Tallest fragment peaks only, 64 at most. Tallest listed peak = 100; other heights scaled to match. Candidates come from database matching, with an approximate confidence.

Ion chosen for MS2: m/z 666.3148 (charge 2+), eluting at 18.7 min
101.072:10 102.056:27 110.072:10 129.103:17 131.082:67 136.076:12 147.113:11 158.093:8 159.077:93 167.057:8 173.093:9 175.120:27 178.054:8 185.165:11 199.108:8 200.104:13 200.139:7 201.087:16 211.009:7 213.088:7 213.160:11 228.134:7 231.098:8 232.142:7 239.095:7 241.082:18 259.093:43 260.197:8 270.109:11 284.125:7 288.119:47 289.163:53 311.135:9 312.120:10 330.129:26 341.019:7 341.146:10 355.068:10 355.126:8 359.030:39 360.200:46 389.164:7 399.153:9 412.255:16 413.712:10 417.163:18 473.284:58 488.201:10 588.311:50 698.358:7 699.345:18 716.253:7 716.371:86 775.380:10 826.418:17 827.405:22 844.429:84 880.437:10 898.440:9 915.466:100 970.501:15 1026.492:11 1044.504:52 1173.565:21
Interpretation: SAEEAQQDLAGGR
Estimated probability: 99%
Formula: C52H86N18O23 | Monoisotopic mass: 1330.6113 Da | Explained intensity: 78% | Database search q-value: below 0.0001 | From protein: Uncharacterized protein (FUG_LOCUS245051, A0A2H3G2L3) | Protein positions: 324-336 | Organism: Gibberella zeae | Measured neutral mass: 1330.615 Da
Annotation:
ion	m/z
y9	915.466
b2	159.077
y7	716.371
y8	844.429
a2	131.082
y5	473.284
y3	289.163
y10	1044.504
y6	588.311
b3	288.119
y4	360.200
int. EE	259.093
imm E	102.056
y1	175.120
int. AEE	330.129
y8-NH3	827.405
int. EE-H2O	241.082
b4	417.163
y7-NH3	699.345
y8-H2O	826.418
int. AE	201.087
int. AQ	200.104
y10-H2O	1026.492
b3-H2O	270.109
b5	488.201
imm Q	101.072
y8-H2O(2+)	413.712
int. AEE-H2O	312.120
y9-NH3	898.440
int. AE-CO	173.093
b4-H2O	399.153
y1-NH3	158.093
int. EE-CO	231.098
y7-H2O	698.358
y2	232.142

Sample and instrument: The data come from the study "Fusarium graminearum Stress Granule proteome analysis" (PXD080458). Organism(s): Fusarium graminearum. The sample: extract: stress granule-enriched fraction. The sample was digested using trypsin. Tandem mass spectra were obtained on Q Exactive.